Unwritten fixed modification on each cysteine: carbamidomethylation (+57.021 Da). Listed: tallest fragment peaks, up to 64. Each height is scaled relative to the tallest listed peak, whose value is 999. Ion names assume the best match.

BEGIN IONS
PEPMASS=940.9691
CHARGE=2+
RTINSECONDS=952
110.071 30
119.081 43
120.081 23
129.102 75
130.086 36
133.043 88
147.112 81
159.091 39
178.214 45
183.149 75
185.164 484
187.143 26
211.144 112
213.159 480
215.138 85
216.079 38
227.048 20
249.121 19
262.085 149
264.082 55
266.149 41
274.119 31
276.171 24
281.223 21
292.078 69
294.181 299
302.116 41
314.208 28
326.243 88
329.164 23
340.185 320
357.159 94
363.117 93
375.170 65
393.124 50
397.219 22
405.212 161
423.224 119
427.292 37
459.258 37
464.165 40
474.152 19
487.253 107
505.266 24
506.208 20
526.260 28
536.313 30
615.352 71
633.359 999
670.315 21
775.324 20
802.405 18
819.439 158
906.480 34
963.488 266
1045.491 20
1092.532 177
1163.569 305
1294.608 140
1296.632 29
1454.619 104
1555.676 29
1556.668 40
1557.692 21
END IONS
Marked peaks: 120.081: imm. F, 129.102: y1-18, 130.086: y1-17, 133.043: imm. C(cam), 147.112: y1, 159.091: imm. W, 183.149: int PL-28, 185.164: a2, 187.143: int LT-28, 211.144: int PL, 213.159: b2, 215.138: int LT, 262.085: int TC, 264.082: int CM-28, 274.119: int SW, 276.171: y2-18, 292.078: int CM, 294.181: y2, 314.208: int VLT, 326.243: b3, 340.185: int PLE, 357.159: int LTC-18, 363.117: int CMA, 375.170: int LTC, 393.124: int TCM, 405.212: y3-18, 423.224: y3, 427.292: b4, 464.165: int TCMA, 487.253: int PLEF, 506.208: int LTCM, 536.313: y4, 615.352: y5-18, 633.359: y5, 802.405: y6-17, 819.439: y6, 906.480: y7, 963.488: y8, 1092.532: y9, 1163.569: y10, 1294.608: y11, 1555.676: y13, 1556.668: y13 M+1
Suggested sequence: LVLTCMAEGSWPLEFK
Match confidence: very strong
Mods: only the fixed ones | Mass error: +1.3 ppm | Share of listed intensity explained: 90% | Bond coverage: 14 of 15 | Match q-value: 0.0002 | Precursor neutral mass: 1879.924 Da

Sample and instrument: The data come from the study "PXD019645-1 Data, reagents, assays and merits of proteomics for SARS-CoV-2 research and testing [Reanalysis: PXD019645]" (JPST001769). Proteins were proteolysed with trypsin. The measurements were made on Orbitrap Fusion Lumos.